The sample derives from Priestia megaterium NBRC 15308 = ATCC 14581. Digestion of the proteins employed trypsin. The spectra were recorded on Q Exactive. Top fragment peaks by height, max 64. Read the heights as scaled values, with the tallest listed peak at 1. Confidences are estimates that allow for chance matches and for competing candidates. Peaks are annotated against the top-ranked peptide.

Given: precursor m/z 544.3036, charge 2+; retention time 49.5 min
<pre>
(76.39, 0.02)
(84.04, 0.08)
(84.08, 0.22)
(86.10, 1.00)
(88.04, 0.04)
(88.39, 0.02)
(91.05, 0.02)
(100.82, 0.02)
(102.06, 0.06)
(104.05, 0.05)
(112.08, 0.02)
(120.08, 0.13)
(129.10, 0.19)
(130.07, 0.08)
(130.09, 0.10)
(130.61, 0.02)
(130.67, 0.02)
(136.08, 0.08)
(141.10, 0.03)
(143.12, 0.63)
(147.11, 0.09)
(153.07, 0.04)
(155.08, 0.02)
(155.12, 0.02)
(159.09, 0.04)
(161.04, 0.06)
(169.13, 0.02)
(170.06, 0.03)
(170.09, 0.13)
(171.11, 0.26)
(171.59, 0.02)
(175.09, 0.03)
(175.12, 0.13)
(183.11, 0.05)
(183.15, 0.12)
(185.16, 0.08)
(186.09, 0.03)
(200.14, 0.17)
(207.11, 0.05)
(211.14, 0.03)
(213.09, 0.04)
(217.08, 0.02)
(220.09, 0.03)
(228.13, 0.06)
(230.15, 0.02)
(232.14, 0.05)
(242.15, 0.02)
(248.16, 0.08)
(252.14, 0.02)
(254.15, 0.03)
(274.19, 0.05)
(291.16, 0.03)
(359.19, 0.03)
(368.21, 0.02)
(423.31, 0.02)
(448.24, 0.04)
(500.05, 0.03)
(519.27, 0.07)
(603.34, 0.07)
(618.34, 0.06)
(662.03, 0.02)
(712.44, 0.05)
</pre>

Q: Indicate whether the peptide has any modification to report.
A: Modifications to report: none.

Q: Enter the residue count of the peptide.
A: It contains 11 residues.

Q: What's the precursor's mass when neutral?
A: Neutral mass: 1086.593 Da; formula: (m/z − 1.00728) × 2.

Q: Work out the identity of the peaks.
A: imm E-H2O (84.04); imm K-NH3 (84.08); imm L/I (86.10); imm E (102.06); y1-H2O (129.10); y1-NH3 (130.09); a2 (143.12); y1 (147.11); b2 (171.11); y2-H2O (230.15); int VAA (242.15); y2 (248.16); y3-H2O (359.19); y4 (448.24); y5 (519.27); y6 (618.34)

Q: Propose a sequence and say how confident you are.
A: GLEGIVAAETK
Assignment confidence: 99%

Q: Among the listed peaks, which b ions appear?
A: b2.

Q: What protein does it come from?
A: Citrate synthase (citA, A0A0B6ASD9), residues 6 to 16.